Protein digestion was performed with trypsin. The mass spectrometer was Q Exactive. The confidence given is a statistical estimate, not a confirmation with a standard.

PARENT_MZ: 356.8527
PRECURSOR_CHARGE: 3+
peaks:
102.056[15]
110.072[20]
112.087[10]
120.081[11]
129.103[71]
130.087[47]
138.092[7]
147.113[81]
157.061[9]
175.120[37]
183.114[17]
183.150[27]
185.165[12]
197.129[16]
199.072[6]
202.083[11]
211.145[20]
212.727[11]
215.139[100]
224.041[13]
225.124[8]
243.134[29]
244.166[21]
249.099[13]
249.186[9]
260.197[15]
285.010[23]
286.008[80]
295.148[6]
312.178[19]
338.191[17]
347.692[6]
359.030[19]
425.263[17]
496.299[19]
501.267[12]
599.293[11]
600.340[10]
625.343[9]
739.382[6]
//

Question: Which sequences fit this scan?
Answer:
- LESNEALHR - high

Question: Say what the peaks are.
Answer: 175.12: y1; 312.18: y2; 425.26: y3; 496.30: y4; 625.34: y5; 739.38: y6; 243.13: b2; 225.12: b2-H2O; 215.14: a2; 102.06: imm(E); 110.07: imm(H); 112.09: imm(R-NH3)